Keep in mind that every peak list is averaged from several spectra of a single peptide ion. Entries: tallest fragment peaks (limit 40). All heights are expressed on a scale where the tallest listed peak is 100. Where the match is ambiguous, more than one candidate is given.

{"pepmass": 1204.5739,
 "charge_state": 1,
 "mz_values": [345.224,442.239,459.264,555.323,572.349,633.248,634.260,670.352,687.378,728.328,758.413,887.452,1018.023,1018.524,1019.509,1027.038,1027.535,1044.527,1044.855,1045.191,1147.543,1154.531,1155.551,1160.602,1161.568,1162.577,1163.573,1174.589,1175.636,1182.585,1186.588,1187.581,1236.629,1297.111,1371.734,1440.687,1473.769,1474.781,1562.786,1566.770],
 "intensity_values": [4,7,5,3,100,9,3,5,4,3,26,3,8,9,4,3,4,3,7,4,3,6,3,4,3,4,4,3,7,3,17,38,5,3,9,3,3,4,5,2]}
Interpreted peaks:
- 459.26: y4
- 572.35: y5 +I
- 687.38: y6 +D
- 758.41: y7 +A
- 887.45: y8 +E
- 1018.52: y9 +M
- 1147.54: y10 +E
- 555.32: y5-NH3
- 670.35: y6-NH3
Sequence: GEMEADIRAGR (prob. 99%)
Backbone bonds with an ion: 7 of 10

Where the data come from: The biological material was derived from Mus musculus. The method of fragmentation was HCD.